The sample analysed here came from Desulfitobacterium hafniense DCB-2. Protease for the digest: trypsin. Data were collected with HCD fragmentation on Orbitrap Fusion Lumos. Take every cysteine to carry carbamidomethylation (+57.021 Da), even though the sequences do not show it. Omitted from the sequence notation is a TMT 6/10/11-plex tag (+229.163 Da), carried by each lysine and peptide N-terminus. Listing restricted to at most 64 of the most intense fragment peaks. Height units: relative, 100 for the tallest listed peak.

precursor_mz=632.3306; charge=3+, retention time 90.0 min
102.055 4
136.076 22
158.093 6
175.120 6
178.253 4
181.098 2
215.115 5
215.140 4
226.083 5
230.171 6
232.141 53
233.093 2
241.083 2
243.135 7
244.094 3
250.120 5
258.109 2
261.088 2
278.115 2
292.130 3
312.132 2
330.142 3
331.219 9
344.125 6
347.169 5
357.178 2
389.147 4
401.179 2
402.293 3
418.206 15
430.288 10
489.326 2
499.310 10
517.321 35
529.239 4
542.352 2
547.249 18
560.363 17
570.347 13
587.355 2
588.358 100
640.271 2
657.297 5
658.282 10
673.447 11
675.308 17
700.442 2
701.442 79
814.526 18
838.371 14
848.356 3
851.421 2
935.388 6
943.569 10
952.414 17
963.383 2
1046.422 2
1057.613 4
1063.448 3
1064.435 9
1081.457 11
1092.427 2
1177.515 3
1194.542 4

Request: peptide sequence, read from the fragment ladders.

For precursor m/z 632.3306 and charge 3+: neutral mass 1893.970 Da.

y series (read from the C-terminus; start 19.018, water plus a proton):
y1 175.120: +156.102 = R
y2 232.141: +57.021 = G
y3 347.169: +115.028 = D
y4 418.206: +71.037 = A
y5 547.249: +129.043 = E
y6 675.308: +128.059 = Q
y7 838.371: +163.063 = Y
y8 952.414: +114.043 = N
y9 1081.457: +129.043 = E
y10 1194.542: +113.085 = L/I
Subtracting the last y ion from MH+: 700.44 = a gap that this step does not resolve

b ions, from the N-terminus, starting at a proton (1.007):
b1 331.219: +330.212 = T with the terminal +229.16
b2 430.288: +99.069 = V
b3 517.321: +87.033 = S
b4 588.358: +71.037 = A
b5 701.442: +113.084 = L/I
b6 814.526: +113.084 = L/I
b7 943.569: +129.043 = E
b8 1057.613: +114.044 = N

Assigned peptide TVSAILENYQEADGR, theoretical mass 1893.964 Da. The masses do not tell L from I, so that choice is not read from the ladders.

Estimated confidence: very strong
Annotation: 102.055 = imm E, 136.076 = imm Y, 158.093 = y1-NH3, 175.120 = y1, 215.115 = y2-NH3, 215.140 = int(LE-CO), 226.083 = int(EN-H2O), 230.171 = tag ion, 232.141 = y2, 243.135 = int(LE), 244.094 = int(EN), 250.120 = int(NY-CO), 258.109 = int(QE), 278.115 = int(NY), 292.130 = int(YQ), 330.142 = y3-NH3, 331.219 = b1, 347.169 = y3, 357.178 = int(LEN), 401.179 = y4-NH3, 402.293 = a2, 418.206 = y4, 430.288 = b2, 489.326 = a3, 499.310 = b3-H2O, 517.321 = b3, 529.239 = y5-H2O, 547.249 = y5, 560.363 = a4, 570.347 = b4-H2O, 588.358 = b4, 657.297 = y6-H2O, 658.282 = y6-NH3, 673.447 = a5, 675.308 = y6, 701.442 = b5, 814.526 = b6, 838.371 = y7, 935.388 = y8-NH3, 943.569 = b7, 952.414 = y8, 1057.613 = b8, 1063.448 = y9-H2O, 1064.435 = y9-NH3, 1081.457 = y9, 1177.515 = y10-NH3, 1194.542 = y10